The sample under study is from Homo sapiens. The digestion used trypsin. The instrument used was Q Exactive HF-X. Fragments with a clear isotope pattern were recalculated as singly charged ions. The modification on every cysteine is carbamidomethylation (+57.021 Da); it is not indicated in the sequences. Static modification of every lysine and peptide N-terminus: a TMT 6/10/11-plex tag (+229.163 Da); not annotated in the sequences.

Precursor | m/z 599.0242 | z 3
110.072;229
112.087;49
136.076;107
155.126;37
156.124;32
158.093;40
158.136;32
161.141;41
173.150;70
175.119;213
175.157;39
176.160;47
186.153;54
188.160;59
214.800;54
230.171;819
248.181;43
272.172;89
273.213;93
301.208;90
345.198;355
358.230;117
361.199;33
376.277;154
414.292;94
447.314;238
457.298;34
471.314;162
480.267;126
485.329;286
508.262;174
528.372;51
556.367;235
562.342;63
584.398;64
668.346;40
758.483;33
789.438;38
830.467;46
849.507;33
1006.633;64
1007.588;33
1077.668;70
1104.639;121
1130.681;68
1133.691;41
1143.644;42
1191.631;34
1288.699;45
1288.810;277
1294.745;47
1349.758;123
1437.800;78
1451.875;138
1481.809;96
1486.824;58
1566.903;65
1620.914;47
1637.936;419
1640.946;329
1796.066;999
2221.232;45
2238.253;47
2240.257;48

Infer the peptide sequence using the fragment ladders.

The precursor's neutral mass is 1794.051 Da, given m/z 599.0242 and charge 3+.

y series, read from the C-terminus, beginning at water plus a proton (19.018):
y1 376.277: +357.259 = K(+229.16)
y2 447.314: +71.037 = A
y3 562.342: +115.028 = D
y5 1006.633: +444.291 = a gap that could be K(+229.16) + S
y6 1077.668: +71.035 = A
The whole peptide (MH+) lies 717.39 above the last y ion, matching an unread stretch

In the b series, reading runs from the N-terminus and begins at a proton (1.007):
b1 345.198: +344.191 = D with the terminal +229.16
b2 508.262: +163.064 = Y
b? 789.438: +281.176 = an unread stretch

b 508.262 plus y 1077.668 differs from the neutral mass plus two protons by 210.14 = a gap that could be L/I + P

So far the sequence reads DY[210.14 Da]A[444.291 Da]DAK, with masses in place of the unread parts.

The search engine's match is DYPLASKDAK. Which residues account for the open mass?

210.14 Da is PL, whose residues add up to 210.137.
444.291 Da is SK(+229.16), whose residues add up to 444.290.
Its calculated mass is 1794.050 Da, and the precursor gives 1794.051.

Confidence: 0.99
Annotation: 376.277 [y(1)] | 447.314 [y(2)] | 562.342 [y(3)] | 1006.633 [y(5)] | 1077.668 [y(6)] | 345.198 [b(1)] | 508.262 [b(2)] | 789.438 [b(5)] | 480.267 [a(2)] | 136.076 [immonium Y] | 230.171 [whole tag]